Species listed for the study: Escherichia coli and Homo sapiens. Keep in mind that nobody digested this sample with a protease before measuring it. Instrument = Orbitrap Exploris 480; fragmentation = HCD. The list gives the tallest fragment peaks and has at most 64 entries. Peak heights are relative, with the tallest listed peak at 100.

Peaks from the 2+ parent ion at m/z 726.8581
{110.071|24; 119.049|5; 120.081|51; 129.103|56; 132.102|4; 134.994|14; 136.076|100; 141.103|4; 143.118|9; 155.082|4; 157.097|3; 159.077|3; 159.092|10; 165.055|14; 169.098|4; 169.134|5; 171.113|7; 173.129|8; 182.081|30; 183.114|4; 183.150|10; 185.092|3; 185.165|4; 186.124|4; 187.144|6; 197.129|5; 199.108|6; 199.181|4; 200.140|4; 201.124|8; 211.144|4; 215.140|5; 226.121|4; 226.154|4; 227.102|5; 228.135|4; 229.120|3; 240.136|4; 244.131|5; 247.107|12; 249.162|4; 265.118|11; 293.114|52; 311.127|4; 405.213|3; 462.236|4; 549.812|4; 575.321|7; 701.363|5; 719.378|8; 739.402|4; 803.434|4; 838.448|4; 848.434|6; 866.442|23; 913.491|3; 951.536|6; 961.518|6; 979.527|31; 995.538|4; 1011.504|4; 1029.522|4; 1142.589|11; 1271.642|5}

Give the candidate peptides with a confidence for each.
KDAFLGSFLYEY
Chance of being right: 99%
Other candidates: none in contention

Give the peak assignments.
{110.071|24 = unassigned; 119.049|5 = unassigned; 120.081|51 = imm. F; 129.103|56 = unassigned; 132.102|4 = unassigned; 134.994|14 = unassigned; 136.076|100 = imm. Y; 141.103|4 = unassigned; 143.118|9 = int. LG-CO; 155.082|4 = unassigned; 157.097|3 = unassigned; 159.077|3 = unassigned; 159.092|10 = unassigned; 165.055|14 = unassigned; 169.098|4 = unassigned; 169.134|5 = unassigned; 171.113|7 = int. LG; 173.129|8 = unassigned; 182.081|30 = y1; 183.114|4 = unassigned; 183.150|10 = unassigned; 185.092|3 = unassigned; 185.165|4 = unassigned; 186.124|4 = unassigned; 187.144|6 = unassigned; 197.129|5 = unassigned; 199.108|6 = unassigned; 199.181|4 = unassigned; 200.140|4 = unassigned; 201.124|8 = unassigned; 211.144|4 = unassigned; 215.140|5 = unassigned; 226.121|4 = b2-H2O; 226.154|4 = unassigned; 227.102|5 = b2-NH3; 228.135|4 = unassigned; 229.120|3 = unassigned; 240.136|4 = unassigned; 244.131|5 = b2; 247.107|12 = unassigned; 249.162|4 = unassigned; 265.118|11 = unassigned; 293.114|52 = y2-H2O; 311.127|4 = y2; 405.213|3 = int. FLGS; 462.236|4 = b4; 549.812|4 = unassigned; 575.321|7 = b5; 701.363|5 = b7-H2O; 719.378|8 = b7; 739.402|4 = unassigned; 803.434|4 = unassigned; 838.448|4 = a8; 848.434|6 = b8-H2O; 866.442|23 = b8; 913.491|3 = unassigned; 951.536|6 = a9; 961.518|6 = b9-H2O; 979.527|31 = b9; 995.538|4 = unassigned; 1011.504|4 = unassigned; 1029.522|4 = unassigned; 1142.589|11 = b10; 1271.642|5 = b11}

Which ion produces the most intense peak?
The peak at m/z 136.076 belongs to imm. Y, i.e. the immonium ion of tyrosine.

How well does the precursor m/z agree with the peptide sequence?
Theoretical m/z 726.8559; mass error +3.0 ppm.